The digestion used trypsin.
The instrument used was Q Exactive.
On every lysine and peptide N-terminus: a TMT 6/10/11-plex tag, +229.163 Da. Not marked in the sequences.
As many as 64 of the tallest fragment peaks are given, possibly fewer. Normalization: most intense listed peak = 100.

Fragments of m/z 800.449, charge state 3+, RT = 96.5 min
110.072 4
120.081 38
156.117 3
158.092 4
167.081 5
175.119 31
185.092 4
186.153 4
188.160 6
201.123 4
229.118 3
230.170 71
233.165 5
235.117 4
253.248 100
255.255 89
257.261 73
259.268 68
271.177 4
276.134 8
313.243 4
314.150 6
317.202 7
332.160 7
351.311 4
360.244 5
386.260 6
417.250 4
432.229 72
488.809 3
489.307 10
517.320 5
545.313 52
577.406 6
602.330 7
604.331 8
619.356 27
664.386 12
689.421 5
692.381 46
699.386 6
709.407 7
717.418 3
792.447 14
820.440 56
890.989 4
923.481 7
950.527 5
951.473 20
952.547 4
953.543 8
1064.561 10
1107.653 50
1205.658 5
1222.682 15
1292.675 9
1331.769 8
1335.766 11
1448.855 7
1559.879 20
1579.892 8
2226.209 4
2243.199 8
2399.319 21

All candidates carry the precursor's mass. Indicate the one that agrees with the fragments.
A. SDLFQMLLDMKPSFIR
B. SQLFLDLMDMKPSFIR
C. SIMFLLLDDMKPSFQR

A (SDLFQMLLDMKPSFIR).

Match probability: 0.99
Explained peaks: 175.119 [y1]; 619.356 [y5]; 488.809 [y6^2+]; 1107.653 [y7]; 1222.682 [y8]; 1335.766 [y9]; 1448.855 [y10]; 1579.892 [y11]; 317.202 [b1]; 432.229 [b2]; 545.313 [b3]; 692.381 [b4]; 820.440 [b5]; 951.473 [b6]; 1064.561 [b7]; 1292.675 [b9]; 890.989 [b11^2+]; 158.092 [y1-NH3]; 271.177 [y2-NH3]; 602.330 [y5-NH3]; 1205.658 [y8-NH3]; 517.320 [a3]; 664.386 [a4]; 792.447 [a5]; 923.481 [a6]; 2399.319 [precursor]; 167.081 [PS-H2O internal]; 185.092 [PS internal]; 201.123 [DL-CO internal]; 229.118 [DL internal]; 276.134 [FQ internal]; 314.150 [PSF-H2O internal]; 332.160 [PSF internal]; 489.307 [MK internal]; 604.331 [DMK internal]; 689.421 [KPSF internal]; 717.418 [LDMK internal]; 120.081 [Imm-F]; 230.170 [cleaved tag]